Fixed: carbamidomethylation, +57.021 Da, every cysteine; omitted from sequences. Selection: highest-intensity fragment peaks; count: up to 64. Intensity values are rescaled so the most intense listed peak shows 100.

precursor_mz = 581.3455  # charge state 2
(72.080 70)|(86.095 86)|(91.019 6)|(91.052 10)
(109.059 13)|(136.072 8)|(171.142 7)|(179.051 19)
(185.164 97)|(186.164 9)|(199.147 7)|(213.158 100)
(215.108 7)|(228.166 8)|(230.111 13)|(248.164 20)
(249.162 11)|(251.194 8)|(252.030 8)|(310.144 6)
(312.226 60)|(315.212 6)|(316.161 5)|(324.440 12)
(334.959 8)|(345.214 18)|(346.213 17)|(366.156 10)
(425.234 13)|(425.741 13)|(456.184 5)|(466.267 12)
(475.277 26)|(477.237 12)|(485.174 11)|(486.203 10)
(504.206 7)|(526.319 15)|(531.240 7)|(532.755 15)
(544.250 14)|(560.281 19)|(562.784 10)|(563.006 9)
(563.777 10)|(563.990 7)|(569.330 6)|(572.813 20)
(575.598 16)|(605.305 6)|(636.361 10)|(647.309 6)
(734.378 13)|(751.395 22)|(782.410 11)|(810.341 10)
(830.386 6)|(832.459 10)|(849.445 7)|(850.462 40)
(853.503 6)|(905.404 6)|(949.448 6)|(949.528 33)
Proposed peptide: VIVVDYKPTK - near certain, 99%
Calculated monoisotopic mass: 1160.6805 Da
Explained intensity: 60%
Backbone bonds with an ion: 6 of 9
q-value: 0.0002
Protein: Stress-response A/B barrel domain-containing protein (L484_026152, W9RGC5)
Location: 97-106
Measured neutral mass: 1160.676 Da
Residues whose order the peaks leave open: V1-I2, Y6-K7, T9-K10
Ion assignments:
m/z 248.16: y2
m/z 345.21: y3
m/z 636.36: y5
m/z 751.40: y6
m/z 850.46: y7
m/z 425.74: y7 2+
m/z 949.53: y8
m/z 475.28: y8 2+
m/z 213.16: b2
m/z 312.23: b3
m/z 526.32: b5
m/z 734.38: y6-NH3
m/z 832.46: y7-H2O
m/z 466.27: y8-H2O 2+
m/z 185.16: a2
m/z 72.08: imm. V
m/z 86.10: imm. L/I
m/z 136.07: imm. Y

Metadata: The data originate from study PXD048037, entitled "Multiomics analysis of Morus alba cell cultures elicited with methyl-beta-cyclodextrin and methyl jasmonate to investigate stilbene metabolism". Organism: Morus alba. Sample details: material: suspension culture cells; extract: total protein, phenol extraction, tryptic digest. Digestion protease: trypsin. For these measurements the instrument was 6550 iFunnel Q-TOF LC/MS and fragmentation was done by CID.